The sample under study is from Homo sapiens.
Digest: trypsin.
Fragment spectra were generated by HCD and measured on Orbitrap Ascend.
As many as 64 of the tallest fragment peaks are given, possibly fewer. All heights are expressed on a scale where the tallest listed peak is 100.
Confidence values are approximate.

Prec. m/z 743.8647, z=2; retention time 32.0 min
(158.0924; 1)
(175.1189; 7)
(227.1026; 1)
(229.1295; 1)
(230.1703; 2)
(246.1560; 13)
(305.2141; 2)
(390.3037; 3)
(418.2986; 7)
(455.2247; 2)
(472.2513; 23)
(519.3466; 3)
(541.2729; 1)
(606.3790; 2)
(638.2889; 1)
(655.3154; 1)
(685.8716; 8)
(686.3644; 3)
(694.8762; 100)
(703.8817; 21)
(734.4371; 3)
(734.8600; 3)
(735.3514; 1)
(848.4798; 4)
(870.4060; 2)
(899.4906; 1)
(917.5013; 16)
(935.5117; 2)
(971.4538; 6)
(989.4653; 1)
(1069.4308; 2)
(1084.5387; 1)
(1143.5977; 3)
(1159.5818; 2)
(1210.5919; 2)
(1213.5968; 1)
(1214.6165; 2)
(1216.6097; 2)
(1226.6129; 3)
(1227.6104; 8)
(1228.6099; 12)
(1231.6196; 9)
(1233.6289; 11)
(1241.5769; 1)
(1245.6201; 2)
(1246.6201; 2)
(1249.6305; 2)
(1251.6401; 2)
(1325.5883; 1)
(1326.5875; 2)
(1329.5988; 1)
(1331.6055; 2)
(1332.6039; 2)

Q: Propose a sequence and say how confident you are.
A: [+304.2071]-ITSQNS[+79.9663]PEAR
Assignment confidence: 99%

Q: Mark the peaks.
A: 175.1189 is y1, 246.1560 is y2, 472.2513 is y4, 1069.4308 is y9, 418.2986 is b1, 519.3466 is b2, 606.3790 is b3, 734.4371 is b4, 848.4798 is b5, 1241.5769 is b8, 158.0924 is y1-NH3, 229.1295 is y2-NH3, 455.2247 is y4-NH3, 541.2729 is y5-H3PO4, 655.3154 is y6-H3PO4, 870.4060 is y8-H3PO4, 971.4538 is y9-H3PO4, 917.5013 is b6-H3PO4, 1143.5977 is b8-H3PO4, 390.3037 is a1, 694.8762 is precursor-H3PO4^2, 734.8600 is precursor-H2O^2, 735.3514 is precursor-NH3^2, 227.1026 is int(PE), 305.2141 is cleaved tag

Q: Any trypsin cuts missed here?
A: Count: 0.

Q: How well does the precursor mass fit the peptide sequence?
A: Theoretical m/z 743.8647; mass error -0.1 ppm.